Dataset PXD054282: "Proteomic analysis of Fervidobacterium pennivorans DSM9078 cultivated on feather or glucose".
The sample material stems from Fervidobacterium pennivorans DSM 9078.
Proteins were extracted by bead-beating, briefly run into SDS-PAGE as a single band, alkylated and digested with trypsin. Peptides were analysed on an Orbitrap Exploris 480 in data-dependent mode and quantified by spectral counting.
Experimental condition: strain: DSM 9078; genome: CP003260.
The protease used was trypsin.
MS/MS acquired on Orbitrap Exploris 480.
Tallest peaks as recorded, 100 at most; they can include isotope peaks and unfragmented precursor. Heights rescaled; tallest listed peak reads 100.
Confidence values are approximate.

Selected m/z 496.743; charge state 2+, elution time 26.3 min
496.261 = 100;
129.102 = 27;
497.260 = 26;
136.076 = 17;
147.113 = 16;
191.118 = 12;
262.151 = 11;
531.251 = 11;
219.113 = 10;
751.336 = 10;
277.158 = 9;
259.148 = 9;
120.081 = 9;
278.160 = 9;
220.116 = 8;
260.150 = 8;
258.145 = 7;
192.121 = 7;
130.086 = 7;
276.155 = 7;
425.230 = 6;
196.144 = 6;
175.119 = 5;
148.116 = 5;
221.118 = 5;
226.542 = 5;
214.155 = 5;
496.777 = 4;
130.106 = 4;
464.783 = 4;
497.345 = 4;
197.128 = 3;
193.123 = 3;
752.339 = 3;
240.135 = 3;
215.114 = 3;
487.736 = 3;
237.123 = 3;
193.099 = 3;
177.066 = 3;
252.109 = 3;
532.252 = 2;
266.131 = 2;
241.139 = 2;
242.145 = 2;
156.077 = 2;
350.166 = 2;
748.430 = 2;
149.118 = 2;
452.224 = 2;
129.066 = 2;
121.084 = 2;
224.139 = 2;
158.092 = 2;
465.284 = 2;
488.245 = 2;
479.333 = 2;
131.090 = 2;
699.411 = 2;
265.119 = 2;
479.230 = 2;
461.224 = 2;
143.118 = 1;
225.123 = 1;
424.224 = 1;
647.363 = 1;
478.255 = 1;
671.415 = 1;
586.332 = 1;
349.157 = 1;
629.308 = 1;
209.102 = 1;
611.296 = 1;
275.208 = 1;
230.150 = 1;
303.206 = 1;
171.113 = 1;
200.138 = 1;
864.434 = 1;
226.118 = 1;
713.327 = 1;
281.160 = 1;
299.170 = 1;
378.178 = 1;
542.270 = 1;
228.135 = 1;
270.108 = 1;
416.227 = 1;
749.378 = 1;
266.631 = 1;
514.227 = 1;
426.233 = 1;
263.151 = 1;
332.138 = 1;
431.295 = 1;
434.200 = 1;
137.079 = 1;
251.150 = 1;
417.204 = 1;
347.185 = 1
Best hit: QIGYPGDSR (99%)
Modified residues: none; Calculated mass: 991.4723 Da; Bond coverage: 6 of 8; Protein match: Glycoside hydrolase (Ferpe_1204, H9UCP9); Residues: 249-257; Taxon: Fervidobacterium pennivorans; Precursor neutral mass: 991.471 Da
Labelled peaks: 136.076 is Imm-Y; 262.151 is y2; 531.251 is y5; 751.336 is y7; 175.119 is y1; 214.155 is a2; 752.339 is y7 iso1; 487.736 is p-H2O++; 532.252 is y5 iso1; 266.131 is y5++; 224.139 is b2-H2O; 158.092 is y1-NH3; 225.123 is b2-NH3; 713.327 is b7-H2O; 281.160 is b3-H2O; 299.170 is b3; 270.108 is internal PGD; 266.631 is y5++ iso1; 514.227 is y5-NH3; 263.151 is y2 iso1; 434.200 is y4; 137.079 is Imm-Y iso1